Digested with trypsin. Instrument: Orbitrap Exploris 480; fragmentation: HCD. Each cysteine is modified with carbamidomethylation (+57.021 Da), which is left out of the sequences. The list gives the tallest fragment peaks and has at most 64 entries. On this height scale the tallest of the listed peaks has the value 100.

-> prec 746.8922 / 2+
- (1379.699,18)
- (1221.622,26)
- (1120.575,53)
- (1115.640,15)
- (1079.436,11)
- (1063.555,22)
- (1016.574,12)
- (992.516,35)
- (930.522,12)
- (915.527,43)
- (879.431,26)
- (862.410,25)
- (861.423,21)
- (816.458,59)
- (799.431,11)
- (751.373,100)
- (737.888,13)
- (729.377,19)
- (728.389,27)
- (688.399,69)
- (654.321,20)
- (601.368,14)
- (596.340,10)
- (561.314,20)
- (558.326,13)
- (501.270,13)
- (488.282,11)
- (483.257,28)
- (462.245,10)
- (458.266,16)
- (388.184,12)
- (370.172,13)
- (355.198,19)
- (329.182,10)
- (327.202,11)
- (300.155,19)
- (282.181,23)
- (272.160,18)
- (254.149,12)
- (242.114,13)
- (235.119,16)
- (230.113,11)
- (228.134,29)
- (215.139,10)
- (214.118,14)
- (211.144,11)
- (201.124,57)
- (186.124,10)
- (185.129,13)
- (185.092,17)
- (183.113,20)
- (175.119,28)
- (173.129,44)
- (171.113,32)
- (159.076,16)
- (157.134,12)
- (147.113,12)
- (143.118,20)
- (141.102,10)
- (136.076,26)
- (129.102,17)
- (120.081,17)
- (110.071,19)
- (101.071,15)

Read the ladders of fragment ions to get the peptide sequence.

The precursor ion at m/z 746.8922 carries charge 2+, so its neutral mass is 1491.770 Da.

For the y series, read from the C-terminus and start from water plus a proton (19.018):
y(n) 654.321: +635.303 = a gap (residues unknown)
y(n) 751.373: +97.052 = P
y(n) 879.431: +128.058 = Q
y(n) 992.516: +113.085 = L/I
y(n) 1063.555: +71.039 = A
y(n) 1120.575: +57.020 = G
y(n) 1221.622: +101.047 = T
y(n) 1379.699: +158.077 = a mass that would fit A + S, or G + T
Beyond the last y ion, up to the whole peptide (MH+): 113.08 = L/I

b ladder as read from the N-terminus, with a proton (1.007) as the base:
b2 171.113: +170.106 = a mass that would fit A + V, or G + L/I
b3 272.160: +101.047 = T
b(n) 501.270: +229.110 = a mass that would fit Q + T

Across the two ladders, b 171.113 to the complement of y 1379.699: 57.03 = G

What the steps support is LGTTGALQP<gap 635.303>; they leave the rest open. Each L may be isoleucine.

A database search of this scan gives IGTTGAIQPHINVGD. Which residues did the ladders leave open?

HINVGD accounts for the 635.303 gap (calc. 635.303).
Calculated mass 1491.768 Da; observed 1491.770 Da.

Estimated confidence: almost certain
Assignments: 751.373 = y_7 | 1120.575 = y_11 | 992.516 = y_9 | 171.113 = b_2 | 483.257 = b_6-18 | 879.431 = y_8 | 1221.622 = y_12 | 862.410 = y_8-17 | 1063.555 = y_10 | 861.423 = y_8-18 | 654.321 = y_6 | 143.118 = a_2 | 561.314 = int. PHINV | 110.071 = imm. H | 355.198 = b_4-18 | 272.160 = b_3 | 1379.699 = y_14 | 101.071 = imm. Q | 501.270 = b_6 | 737.888 = parent-18^2+ | 254.149 = b_3-18 | 327.202 = int. INV | 230.113 = int. TGA | 596.340 = b_7-18 | 462.245 = int. PHIN